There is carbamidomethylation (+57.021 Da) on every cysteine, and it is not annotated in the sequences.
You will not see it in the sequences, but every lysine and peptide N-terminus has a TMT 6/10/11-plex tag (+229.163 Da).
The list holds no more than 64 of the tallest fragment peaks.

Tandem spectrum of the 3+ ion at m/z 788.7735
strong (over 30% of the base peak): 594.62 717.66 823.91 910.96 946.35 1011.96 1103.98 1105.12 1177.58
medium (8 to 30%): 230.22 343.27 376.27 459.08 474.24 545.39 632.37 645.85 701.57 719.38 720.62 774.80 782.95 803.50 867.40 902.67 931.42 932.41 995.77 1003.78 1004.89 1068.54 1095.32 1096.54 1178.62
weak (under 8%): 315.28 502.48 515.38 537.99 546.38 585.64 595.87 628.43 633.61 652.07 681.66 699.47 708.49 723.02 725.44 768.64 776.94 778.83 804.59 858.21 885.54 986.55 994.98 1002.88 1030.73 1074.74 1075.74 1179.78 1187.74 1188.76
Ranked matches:
  IMASSPDMDLATVSALRK: 0.99
PTMs: only the fixed ones; Chemical formula: C96[13C]8H180N24[15N]2O31S2; Monoisotopic mass: 2363.2958 Da; Error: +1.2 ppm; Cleavages seen: 14 of 17; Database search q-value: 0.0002; Protein: Pyrroline-5-carboxylate reductase 1, mitochondrial (PYCR1, P32322); Residues: 30-47; Precursor neutral mass: 2363.299 Da; Order not fixed by the main ion series: S14-R17
Ion assignments: a1 = 315.28, b1 = 343.27, y1 = 376.27, b2 = 474.24, y7^2 = 502.48, y2-17 = 515.38, y8^2 = 537.99, b3 = 545.39, b3 13C = 546.38, y9^2 = 594.62, y3-17 = 628.43, b4 = 632.37, b10^2 = 645.85, y10^2 = 652.07, y4-17 = 699.47, y11-18^2 = 708.49, y11^2 = 717.66, b5 = 719.38, b12-18^2 = 723.02, y12^2 = 774.80, parent-18^3 = 782.95, y5 = 803.50, y5 13C = 804.59, y13^2 = 823.91, y14^2 = 867.40, y6-17 = 885.54, y6 = 902.67, y15^2 = 910.96, b7 = 931.42, b7 13C = 932.41, y16^2 = 946.35, b17^2 = 994.98, y7 = 1003.78, y7 13C = 1004.89, y17^2 = 1011.96, y8 = 1074.74, y8 13C = 1075.74, b9 = 1177.58, b9 13C = 1178.62, y9 = 1187.74, y9 13C = 1188.76

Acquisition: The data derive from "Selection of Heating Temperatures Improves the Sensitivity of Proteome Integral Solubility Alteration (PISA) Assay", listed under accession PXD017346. The sample was obtained from Homo sapiens. Experimental condition: material: cell line lysate. Cleavage enzyme: trypsin. The mass spectrometer used was Orbitrap Fusion, with CID as the fragmentation method. MS2 resolution: low (0.5 m/z tolerance).